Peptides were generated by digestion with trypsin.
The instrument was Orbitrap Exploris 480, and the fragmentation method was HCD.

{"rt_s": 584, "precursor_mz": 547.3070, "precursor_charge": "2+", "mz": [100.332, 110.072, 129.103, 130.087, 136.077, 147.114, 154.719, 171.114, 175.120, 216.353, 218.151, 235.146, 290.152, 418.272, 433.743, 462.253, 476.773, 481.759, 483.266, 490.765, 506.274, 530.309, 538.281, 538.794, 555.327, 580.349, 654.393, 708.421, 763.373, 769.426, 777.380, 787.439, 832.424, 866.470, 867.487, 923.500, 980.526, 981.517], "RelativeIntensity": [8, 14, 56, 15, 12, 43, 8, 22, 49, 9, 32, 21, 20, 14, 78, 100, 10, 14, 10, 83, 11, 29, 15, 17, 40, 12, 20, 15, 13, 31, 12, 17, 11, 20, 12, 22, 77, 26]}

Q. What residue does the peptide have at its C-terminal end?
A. It is lysine (K).

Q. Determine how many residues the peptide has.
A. A total of 11 residues.

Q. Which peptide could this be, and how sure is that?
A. LGGPDVHTVAK (very strong)

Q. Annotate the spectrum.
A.
mz,ion
462.253,y9++
490.765,y10++
433.743,y8++
980.526,y10
129.103,y1-H2O
147.114,y1
555.327,y5
218.151,y2
769.426,y7
171.114,b2
923.500,y9
654.393,y6
866.470,y8
538.794,prec-NH3++
130.087,y1-NH3
481.759,y10-H2O++
418.272,y4
110.072,imm. H

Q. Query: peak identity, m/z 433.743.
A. At m/z 433.743 the ion is y8++, which denotes the last 8 residues (PDVHTVAK), charge 2+.

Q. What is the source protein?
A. Glutamate racemase (murI, A0A4P6HNF0, Solidesulfovibrio carbinolicus), residues 135 to 145.